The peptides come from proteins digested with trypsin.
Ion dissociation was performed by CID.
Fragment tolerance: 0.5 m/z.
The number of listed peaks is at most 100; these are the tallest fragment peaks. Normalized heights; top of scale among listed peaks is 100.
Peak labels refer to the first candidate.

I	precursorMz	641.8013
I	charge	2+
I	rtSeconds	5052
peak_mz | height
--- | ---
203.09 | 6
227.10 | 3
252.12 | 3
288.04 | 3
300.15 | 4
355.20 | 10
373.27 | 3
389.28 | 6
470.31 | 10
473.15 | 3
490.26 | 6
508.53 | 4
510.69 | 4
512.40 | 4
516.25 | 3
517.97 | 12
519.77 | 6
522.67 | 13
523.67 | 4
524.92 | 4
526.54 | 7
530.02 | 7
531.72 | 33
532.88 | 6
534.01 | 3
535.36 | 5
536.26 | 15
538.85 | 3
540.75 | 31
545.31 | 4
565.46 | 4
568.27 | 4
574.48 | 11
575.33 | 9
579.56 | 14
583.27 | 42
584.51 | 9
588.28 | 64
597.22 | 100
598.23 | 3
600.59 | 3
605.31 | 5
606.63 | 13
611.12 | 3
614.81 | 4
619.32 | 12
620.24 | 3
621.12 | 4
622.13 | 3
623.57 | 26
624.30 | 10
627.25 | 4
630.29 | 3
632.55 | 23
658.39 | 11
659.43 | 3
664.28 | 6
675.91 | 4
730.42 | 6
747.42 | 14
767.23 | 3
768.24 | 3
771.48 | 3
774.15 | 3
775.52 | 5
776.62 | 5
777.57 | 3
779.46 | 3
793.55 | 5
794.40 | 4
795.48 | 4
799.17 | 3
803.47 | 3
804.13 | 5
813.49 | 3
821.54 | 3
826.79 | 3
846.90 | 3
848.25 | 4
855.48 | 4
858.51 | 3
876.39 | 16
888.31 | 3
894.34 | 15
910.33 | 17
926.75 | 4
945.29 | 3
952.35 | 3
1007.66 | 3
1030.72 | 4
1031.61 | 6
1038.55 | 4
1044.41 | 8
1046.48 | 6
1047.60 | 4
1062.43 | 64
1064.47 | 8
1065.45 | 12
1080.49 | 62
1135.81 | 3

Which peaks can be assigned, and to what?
{"y2": 203.09, "b2-H2O": 227.10, "b3-H2O": 355.20, "b3": 373.27, "y3": 389.28, "y4": 490.26, "b4": 536.26, "b8²⁺": 540.75, "b9²⁺": 597.22, "y5": 619.32, "y5 M+1": 620.24, "b5": 664.28, "y6-NH3": 730.42, "y6": 747.42, "b7-H2O": 876.39, "b7": 894.34, "y7": 910.33, "y8": 1038.55, "b8-H2O": 1062.43, "b8": 1080.49}

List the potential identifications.
EDQYKETWLA
Assignment confidence: 99%